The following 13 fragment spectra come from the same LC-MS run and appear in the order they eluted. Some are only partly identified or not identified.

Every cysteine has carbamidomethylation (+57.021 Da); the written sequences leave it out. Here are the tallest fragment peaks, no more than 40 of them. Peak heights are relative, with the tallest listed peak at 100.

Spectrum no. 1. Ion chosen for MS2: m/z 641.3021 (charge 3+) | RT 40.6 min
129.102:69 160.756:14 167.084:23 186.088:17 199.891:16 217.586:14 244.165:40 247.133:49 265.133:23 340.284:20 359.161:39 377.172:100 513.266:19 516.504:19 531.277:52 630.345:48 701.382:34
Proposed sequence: AKESGEEGQDSTAVGETPK at M+2, about even, 60%
Peak identities:
  244.165 y2
  531.277 y5
  630.345 y6
  701.382 y7
  129.102 y1-H2O
  513.266 y5-H2O

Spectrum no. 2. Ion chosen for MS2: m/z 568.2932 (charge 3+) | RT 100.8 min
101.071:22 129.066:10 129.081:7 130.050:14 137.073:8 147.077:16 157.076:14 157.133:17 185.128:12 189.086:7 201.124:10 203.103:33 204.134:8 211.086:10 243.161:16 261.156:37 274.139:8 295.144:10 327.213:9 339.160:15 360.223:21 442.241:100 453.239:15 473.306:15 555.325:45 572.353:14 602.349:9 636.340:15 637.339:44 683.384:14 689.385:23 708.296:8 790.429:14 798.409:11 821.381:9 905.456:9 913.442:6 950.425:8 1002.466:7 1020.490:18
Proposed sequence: RVADIQDDTSEIVGGK, almost certain, 99%
Mods: none; Formula: C70H119N21O28; Share of listed intensity explained: 55%; Cleavages seen: 12 of 15
Peak identities:
  204.134 y2
  261.156 y3
  360.223 y4
  473.306 y5
  602.349 y6
  689.385 y7
  790.429 y8
  905.456 y9
  1020.490 y10
  327.213 b3
  442.241 b4
  555.325 b5
  683.384 b6
  798.409 b7
  913.442 b8
  1002.466 y10-H2O
  189.086 int TS
  101.071 imm(Q)

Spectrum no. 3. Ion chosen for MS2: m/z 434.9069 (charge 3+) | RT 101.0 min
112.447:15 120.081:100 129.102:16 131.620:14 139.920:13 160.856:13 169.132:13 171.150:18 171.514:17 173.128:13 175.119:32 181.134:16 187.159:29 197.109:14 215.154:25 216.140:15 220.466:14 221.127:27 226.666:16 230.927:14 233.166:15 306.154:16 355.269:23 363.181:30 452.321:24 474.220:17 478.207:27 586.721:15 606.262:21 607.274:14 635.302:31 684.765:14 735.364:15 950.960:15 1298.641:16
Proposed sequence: KIIPPFQDGMR at M+1, almost certain, 99%
Mods: none; Formula: C59H96N16O15S; Share of listed intensity explained: 44%; Cleavages seen: 7 of 10; Protein match: Uncharacterized protein (LOC112285886, A0A2K1LAP2); Position in protein: 384-394; Protein's organism: Physcomitrium patens
Peak identities:
  175.119 y1
  306.154 y2
  363.181 y3
  478.207 y4
  606.262 y5
  474.220 y8++
  355.269 b3
  452.321 b4
  226.666 b4++
  169.132 b3-H2O++
  120.081 imm(F)

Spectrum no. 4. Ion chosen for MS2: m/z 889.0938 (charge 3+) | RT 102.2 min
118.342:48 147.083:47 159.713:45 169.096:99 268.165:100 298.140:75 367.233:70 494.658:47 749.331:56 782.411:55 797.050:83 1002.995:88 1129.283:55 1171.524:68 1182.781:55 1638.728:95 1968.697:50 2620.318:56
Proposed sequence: SSTPAESPAVVPVAEAPSHTPTSDSDK at M+1, about even, 60%
Peak identities:
  749.331 y7
  1171.524 y11
  1638.728 y16
  1002.995 y20++
  797.050 y24+++
  268.165 int PAV
  298.140 int PAE
  367.233 int PAVV

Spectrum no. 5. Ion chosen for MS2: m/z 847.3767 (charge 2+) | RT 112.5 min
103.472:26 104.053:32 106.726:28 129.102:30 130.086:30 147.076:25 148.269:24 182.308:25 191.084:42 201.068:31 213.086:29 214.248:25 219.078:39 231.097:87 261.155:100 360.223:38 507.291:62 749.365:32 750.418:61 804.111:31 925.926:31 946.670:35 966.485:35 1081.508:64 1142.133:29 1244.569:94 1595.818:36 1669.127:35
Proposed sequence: MSTEYDSEGSVFVNK at M+1, almost certain, 99%
Mods: none; Formula: C72H109N17O28S; Share of listed intensity explained: 67%; Cleavages seen: 8 of 14; Protein match: Outer envelope pore protein 37, chloroplastic (LOC112277960, A0A2K1ICQ5); Position in protein: 24-38; Protein's organism: Physcomitrium patens
Peak identities:
  261.155 y2
  360.223 y3
  507.291 y4
  750.418 y7
  966.485 y9
  1081.508 y10
  1244.569 y11
  219.078 b2
  129.102 y1-H2O
  130.086 y1-NH3
  201.068 b2-H2O
  191.084 a2
  213.086 int TE-H2O
  231.097 int TE
  104.053 imm(M)

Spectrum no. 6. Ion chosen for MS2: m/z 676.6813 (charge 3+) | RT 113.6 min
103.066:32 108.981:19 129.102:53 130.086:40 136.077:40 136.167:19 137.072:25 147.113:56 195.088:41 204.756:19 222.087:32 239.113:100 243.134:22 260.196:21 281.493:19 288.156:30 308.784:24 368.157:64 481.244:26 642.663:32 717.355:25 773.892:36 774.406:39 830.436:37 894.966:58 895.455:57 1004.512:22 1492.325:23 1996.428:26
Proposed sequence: THEILGMQITDRDEGALK at M+1, highly likely, 90%
Mods: none; Formula: C85H143N25O30S; Share of listed intensity explained: 57%; Cleavages seen: 8 of 17; Protein match: Uncharacterized protein (LOC112277494, A9TVZ4); Position in protein: 149-166; Protein's organism: Physcomitrium patens
Peak identities:
  147.113 y1
  260.196 y2
  1004.512 y9
  717.355 y13++
  773.892 y14++
  830.436 y15++
  894.966 y16++
  642.663 y17+++
  239.113 b2
  368.157 b3
  481.244 b4
  129.102 y1-H2O
  130.086 y1-NH3
  243.134 int EI

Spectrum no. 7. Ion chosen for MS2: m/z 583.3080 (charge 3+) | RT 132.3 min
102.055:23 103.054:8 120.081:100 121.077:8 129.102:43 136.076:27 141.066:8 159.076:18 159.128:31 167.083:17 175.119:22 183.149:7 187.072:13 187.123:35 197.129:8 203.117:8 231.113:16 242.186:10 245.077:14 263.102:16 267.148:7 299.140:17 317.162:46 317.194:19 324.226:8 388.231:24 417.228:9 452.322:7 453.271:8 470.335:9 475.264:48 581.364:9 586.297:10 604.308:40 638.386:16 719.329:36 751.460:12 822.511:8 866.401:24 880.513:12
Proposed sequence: GEIKPLLEFDESAAAR at M+2, almost certain, 99%
Mods: none; Formula: C77H124N20O26; Share of listed intensity explained: 58%; Cleavages seen: 9 of 15; Protein match: Uncharacterized protein (LOC112279335, A0A2K1KVR2); Position in protein: 327-342; Protein's organism: Physcomitrium patens
Peak identities:
  175.119 y1
  317.194 y3
  388.231 y4
  475.264 y5
  604.308 y6
  719.329 y7
  866.401 y8
  187.072 b2
  638.386 b6
  880.513 b8
  586.297 y6-H2O
  159.076 a2
  242.186 int IK
  245.077 int DE
  263.102 int FD
  324.226 int PLL
  452.322 int IKPL
  453.271 int PLLE
  102.055 imm(E)
  120.081 imm(F)

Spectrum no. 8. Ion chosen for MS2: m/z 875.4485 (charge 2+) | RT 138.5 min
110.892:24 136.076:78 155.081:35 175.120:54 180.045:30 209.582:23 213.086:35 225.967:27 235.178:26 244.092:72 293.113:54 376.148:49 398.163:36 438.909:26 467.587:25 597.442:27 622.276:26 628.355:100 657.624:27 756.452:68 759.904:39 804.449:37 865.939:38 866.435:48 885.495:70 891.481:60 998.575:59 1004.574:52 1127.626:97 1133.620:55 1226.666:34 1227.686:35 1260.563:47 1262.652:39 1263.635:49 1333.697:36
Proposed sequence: ETYEVELEKPWGLR at M+1, almost certain, 99%
Mods: none; Formula: C80H121N19O25; Share of listed intensity explained: 52%; Cleavages seen: 8 of 13
Peak identities:
  175.120 y1
  628.355 y5
  756.452 y6
  885.495 y7
  998.575 y8
  1127.626 y9
  1226.666 y10
  759.904 y12++
  622.276 b5
  213.086 b2-H2O
  376.148 b3-H2O
  865.939 p-H2O++
  866.435 p-NH3++
  293.113 int YE
  136.076 imm(Y)

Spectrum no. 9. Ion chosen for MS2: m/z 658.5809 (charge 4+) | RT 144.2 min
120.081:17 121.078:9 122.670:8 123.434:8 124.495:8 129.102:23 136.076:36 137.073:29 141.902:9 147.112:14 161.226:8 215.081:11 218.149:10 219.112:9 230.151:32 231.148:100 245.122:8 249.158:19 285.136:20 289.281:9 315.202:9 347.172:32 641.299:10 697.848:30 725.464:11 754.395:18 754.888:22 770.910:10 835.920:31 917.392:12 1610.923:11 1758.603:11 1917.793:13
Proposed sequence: SKDAENTTLYILDRFDGDSATVAK at M+1, highly likely, 85%
Mods: none; Formula: C113H180N30O42; Share of listed intensity explained: 31%; Cleavages seen: 6 of 23; Protein match: Rhodanese domain-containing protein (LOC112287651, A9SUK7); Position in protein: 213-236; Protein's organism: Physcomitrium patens
Peak identities:
  147.112 y1
  218.149 y2
  641.299 y12++
  697.848 y13++
  754.395 y14++
  835.920 y15++
  129.102 y1-H2O
  120.081 imm(F)
  136.076 imm(Y)

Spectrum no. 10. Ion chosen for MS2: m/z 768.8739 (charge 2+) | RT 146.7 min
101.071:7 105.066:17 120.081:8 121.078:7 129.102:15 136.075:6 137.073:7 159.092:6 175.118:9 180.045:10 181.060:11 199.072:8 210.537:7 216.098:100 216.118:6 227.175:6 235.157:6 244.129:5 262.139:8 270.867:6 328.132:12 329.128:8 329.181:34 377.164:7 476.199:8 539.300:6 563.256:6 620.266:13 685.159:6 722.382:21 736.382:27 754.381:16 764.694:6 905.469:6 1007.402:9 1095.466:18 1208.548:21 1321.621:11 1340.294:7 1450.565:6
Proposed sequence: SQILAQEFGWDKD, almost certain, 99%
Mods: none; Formula: C69H101N17O23; Share of listed intensity explained: 53%; Cleavages seen: 7 of 12
Peak identities:
  262.139 y2
  377.164 y3
  563.256 y4
  620.266 y5
  1095.466 y9
  1208.548 y10
  1321.621 y11
  216.098 b2
  329.181 b3
  244.129 y2-H2O
  1007.402 y8-NH3
  199.072 b2-NH3
  227.175 int IL
  101.071 imm(Q)
  120.081 imm(F)
  159.092 imm(W)

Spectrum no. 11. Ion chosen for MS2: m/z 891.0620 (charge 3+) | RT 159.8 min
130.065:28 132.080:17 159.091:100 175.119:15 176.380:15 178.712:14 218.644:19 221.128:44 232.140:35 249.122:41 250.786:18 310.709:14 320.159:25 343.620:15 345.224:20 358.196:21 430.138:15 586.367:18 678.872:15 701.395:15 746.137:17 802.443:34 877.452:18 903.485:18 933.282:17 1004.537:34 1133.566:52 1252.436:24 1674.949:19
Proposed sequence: TFAPCGDNGGCDWVETTTDLQLGR at M+1, almost certain, 98%
Mods: only the fixed ones; Formula: C111H168N32O41S2; Share of listed intensity explained: 67%; Cleavages seen: 12 of 23; Protein match: Galactose oxidase-like Early set domain-containing protein (LOC112287745, A9S9F5); Position in protein: 141-164; Protein's organism: Physcomitrium patens
Peak identities:
  175.119 y1
  232.140 y2
  345.224 y3
  586.367 y5
  701.395 y6
  802.443 y7
  903.485 y8
  1004.537 y9
  1133.566 y10
  249.122 b2
  320.159 b3
  1252.436 b12
  221.128 a2
  430.138 int PCGD
  159.091 imm(W)

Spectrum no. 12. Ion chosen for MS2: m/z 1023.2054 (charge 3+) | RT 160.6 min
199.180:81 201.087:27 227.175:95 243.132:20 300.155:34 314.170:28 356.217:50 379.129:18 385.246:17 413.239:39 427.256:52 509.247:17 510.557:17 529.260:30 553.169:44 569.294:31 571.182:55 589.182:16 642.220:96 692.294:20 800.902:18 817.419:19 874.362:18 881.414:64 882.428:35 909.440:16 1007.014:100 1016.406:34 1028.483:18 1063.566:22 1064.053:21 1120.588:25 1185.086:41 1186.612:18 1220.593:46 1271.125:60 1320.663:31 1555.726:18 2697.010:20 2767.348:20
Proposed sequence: ILEAVTAENLPVLATDEKYNEAIYSTAK at M+1, highly likely, 90%
Mods: none; Formula: C137H220N32O47; Share of listed intensity explained: 56%; Cleavages seen: 10 of 27; Protein match: TPM domain-containing protein (LOC112284869, A0A2K1KAS2); Position in protein: 205-232; Protein's organism: Physcomitrium patens
Peak identities:
  569.294 y5
  1007.014 y18++
  1063.566 y19++
  1120.588 y20++
  1185.086 y21++
  1220.593 y22++
  1271.125 y23++
  1320.663 y24++
  227.175 b2
  356.217 b3
  427.256 b4
  199.180 a2
  201.087 int EA
  243.132 int LE
  300.155 int EAV
  314.170 int LEA
  385.246 int VLAT
  413.239 int LEAV

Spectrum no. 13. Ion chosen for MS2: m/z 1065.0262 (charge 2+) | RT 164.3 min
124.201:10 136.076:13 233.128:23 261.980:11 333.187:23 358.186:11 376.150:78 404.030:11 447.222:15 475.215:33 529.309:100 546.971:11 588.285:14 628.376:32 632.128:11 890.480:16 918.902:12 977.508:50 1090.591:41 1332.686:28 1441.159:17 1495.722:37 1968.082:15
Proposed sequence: SAPYDVYNQLSFDVPVGTR at M+1, highly likely, 90%
Mods: none; Formula: C96H142N24O31; Share of listed intensity explained: 68%; Cleavages seen: 7 of 18
Peak identities:
  333.187 y3
  529.309 y5
  628.376 y6
  890.480 y8
  977.508 y9
  1090.591 y10
  1332.686 y12
  376.150 int PYD
  475.215 int PYDV
  136.076 imm(Y)

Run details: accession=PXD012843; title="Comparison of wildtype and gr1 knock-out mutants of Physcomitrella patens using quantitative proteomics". Derived from Physcomitrium patens. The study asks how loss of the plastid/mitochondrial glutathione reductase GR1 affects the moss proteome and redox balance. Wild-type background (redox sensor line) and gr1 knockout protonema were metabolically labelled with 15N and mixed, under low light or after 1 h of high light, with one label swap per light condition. The sample: material: protonema; treatment: high light; time: 1 h; mixed genotypes: wild type background (plastid roGFP2 sensor line) and gr1 knockout. The proteins underwent trypsin digestion. Acquisition details: instrument Q Exactive, fragmentation HCD.